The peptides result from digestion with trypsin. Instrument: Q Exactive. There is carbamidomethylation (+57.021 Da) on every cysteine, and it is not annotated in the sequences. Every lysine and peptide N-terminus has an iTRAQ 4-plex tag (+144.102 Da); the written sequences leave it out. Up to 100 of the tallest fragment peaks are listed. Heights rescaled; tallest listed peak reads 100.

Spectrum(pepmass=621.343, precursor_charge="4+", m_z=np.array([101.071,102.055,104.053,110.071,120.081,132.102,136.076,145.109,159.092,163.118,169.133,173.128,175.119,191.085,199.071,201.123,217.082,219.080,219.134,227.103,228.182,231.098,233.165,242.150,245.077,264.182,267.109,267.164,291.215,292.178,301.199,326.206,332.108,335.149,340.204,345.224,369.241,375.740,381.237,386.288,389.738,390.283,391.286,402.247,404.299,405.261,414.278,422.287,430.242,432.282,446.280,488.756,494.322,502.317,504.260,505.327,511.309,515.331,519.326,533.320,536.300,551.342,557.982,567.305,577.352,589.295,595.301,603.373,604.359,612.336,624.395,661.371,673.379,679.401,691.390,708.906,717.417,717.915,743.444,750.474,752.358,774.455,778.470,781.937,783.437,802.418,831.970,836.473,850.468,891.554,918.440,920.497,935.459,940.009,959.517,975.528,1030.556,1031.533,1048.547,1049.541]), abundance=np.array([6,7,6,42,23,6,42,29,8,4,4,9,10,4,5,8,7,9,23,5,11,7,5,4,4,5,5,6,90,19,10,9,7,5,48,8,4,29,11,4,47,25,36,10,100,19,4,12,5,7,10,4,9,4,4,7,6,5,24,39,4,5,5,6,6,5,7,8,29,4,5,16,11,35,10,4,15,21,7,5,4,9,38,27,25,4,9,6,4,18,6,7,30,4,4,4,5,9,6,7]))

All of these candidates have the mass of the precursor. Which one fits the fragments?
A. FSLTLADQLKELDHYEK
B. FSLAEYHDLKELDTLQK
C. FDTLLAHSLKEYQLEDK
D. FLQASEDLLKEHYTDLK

Option D: FLQASEDLLKEHYTDLK. Matched b and y ion counts: 2 for A, 2 for B, 3 for C and 22 for D.

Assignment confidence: confident
Fragment annotation: y1 (291.215), y2 (404.299), y3 (519.326), y5 (783.437), y6 (920.497), y7 (1049.541), y8^2+ (661.371), y9^2+ (717.915), y10^2+ (774.455), y11^2+ (831.970), y13^2+ (940.009), y14^2+ (975.528), b1 (292.178), b2 (405.261), b3 (533.320), b4 (604.359), b5 (691.390), b7 (935.459), b8 (1048.547), b10^2+ (717.417), b11^2+ (781.937), b12^2+ (850.468), y2-18 (386.288), y15-18^2+ (1030.556), b5-18 (673.379), b6-18 (802.418), b7-17 (918.440), b10-17^2+ (708.906), a1 (264.182), a3 (505.327), int(SE-18) (199.071), int(SE) (217.082), int(LQ) (242.150), int(ED) (245.077), int(EH) (267.109), int(SED) (332.108), int(KE) (402.247), int(LKE) (515.331), Imm-Q (101.071), Imm-E (102.055), Imm-H (110.071), Imm-F (120.081), Imm-Y (136.076), intact tag (145.109)